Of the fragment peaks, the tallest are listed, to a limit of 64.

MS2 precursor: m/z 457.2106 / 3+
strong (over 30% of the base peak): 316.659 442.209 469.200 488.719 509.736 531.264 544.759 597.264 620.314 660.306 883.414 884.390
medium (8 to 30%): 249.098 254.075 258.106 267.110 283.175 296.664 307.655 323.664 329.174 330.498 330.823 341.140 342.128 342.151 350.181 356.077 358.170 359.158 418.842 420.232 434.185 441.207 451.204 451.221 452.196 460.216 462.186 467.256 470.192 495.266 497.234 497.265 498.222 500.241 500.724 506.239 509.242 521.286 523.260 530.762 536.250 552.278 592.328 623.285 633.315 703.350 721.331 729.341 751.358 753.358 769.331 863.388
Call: QETQPGKEHAMN
Confidence: leaning, 75%
Observed mass: 1368.610 Da
Assignments:
* 258.106 = b2+
* 283.175 = int PGK
* 342.128 = b3-NH3+
* 359.158 = b3+
* 441.207 = b8-NH3++
* 442.209 = y8++
* 451.204 = precursor-H2O+++
* 469.200 = b4-H2O+
* 470.192 = b4-NH3+
* 497.234 = y9-H2O++
* 506.239 = y9++
* 509.242 = b9-H2O++
* 509.736 = b9-NH3++
* 544.759 = b10-H2O++
* 620.314 = int PGKEHA
* 623.285 = b6-H2O+
* 729.341 = y6+
* 769.331 = y7-NH3+
* 883.414 = y8+

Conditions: Instrument of acquisition: timsTOF Pro.